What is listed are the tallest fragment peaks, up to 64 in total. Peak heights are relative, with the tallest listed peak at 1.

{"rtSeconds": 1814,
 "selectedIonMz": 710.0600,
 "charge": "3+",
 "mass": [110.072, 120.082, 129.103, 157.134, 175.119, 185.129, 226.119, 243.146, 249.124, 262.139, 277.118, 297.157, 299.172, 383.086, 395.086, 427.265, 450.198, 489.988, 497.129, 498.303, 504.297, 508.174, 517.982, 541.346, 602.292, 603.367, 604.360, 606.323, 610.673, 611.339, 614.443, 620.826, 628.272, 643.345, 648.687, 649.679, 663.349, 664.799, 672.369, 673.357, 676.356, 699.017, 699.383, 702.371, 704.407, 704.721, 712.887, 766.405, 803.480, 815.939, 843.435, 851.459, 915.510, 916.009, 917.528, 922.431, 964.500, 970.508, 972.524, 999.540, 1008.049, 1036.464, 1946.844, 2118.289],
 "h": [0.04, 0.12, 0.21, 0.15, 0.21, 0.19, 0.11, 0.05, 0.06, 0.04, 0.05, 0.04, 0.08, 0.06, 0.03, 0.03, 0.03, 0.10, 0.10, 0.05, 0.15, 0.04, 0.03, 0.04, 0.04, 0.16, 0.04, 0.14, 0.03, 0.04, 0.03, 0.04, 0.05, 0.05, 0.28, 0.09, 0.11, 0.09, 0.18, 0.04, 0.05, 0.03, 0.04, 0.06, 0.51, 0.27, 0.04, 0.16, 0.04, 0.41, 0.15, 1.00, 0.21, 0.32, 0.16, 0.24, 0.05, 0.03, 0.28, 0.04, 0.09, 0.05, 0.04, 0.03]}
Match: LANKAVQRGSADNVTVMVVR (very strong)
Formula: C89H158N30O28S
Calculated monoisotopic mass: 2127.1583 Da
Protein: Integrin-linked kinase-associated serine/threonine phosphatase 2C (ILKAP, Q9H0C8)
Position in protein: 370-389
Species: Homo sapiens
Stretches of unproven order: R8-D12, M17-V19
Fragment ions:
175.119: y1
504.297: y4
603.367: y5
704.407: y6
803.480: y7
917.528: y8
702.371: y13++
766.405: y14++
815.939: y15++
851.459: y16++
915.510: y17++
610.673: y17+++
972.524: y18++
648.687: y18+++
1008.049: y19++
672.369: y19+++
185.129: b2
299.172: b3
427.265: b4
498.303: b5
606.323: b12++
663.349: b13++
712.887: b14++
999.540: y19-NH3++
157.134: a2
243.146: int(NK)
916.009: y17++ isotope

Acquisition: This sample is of Homo sapiens origin. Peptides were produced with trypsin as the protease. Fragmentation was done with HCD.